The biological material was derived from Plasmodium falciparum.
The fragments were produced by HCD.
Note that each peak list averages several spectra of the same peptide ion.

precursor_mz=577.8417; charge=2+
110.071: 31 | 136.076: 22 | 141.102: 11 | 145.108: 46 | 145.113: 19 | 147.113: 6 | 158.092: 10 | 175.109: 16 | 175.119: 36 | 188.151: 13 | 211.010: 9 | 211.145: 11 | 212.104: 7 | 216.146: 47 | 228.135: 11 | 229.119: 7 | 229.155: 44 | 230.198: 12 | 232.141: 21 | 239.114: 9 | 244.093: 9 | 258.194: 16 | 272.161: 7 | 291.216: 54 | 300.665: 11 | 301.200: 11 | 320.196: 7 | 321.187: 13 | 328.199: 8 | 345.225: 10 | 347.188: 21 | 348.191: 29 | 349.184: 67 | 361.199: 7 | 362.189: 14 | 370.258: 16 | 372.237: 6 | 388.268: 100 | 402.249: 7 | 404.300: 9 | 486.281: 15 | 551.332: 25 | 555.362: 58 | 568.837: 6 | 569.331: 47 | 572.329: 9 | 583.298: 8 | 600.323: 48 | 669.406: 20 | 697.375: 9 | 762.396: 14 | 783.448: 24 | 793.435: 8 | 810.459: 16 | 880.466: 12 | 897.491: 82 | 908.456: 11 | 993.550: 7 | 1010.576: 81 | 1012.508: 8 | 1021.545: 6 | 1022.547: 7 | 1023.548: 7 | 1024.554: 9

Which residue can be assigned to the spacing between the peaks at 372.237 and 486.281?
Measured gap 114.044 versus residue mass 114.043: a match to asparagine (N).

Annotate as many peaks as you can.
cleaved tag 145.108, y1-NH3 158.092, y1 175.119, a1 230.198, y2 232.141, b1 258.194, y3-NH3 328.199, y3 345.225, b2 372.237, b3 486.281, y5 555.362, precursor-H2O++ 568.837, precursor-NH3++ 569.331, a4 572.329, b4-NH3 583.298, b4 600.323, y6 669.406, b5 697.375, y7 783.448, b6-NH3 793.435, b6 810.459, y8-NH3 880.466, y8 897.491

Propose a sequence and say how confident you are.
[iTRAQ4plex]-LNNNPLIGR, confident

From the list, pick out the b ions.
b1, b2, b3, b4, b5 and b6.

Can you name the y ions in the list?
y1, y2, y3, y5, y6, y7 and y8.

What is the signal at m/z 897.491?
mz=897.491; ion=y8; description=the last 8 residues (NNNPLIGR), charge 1+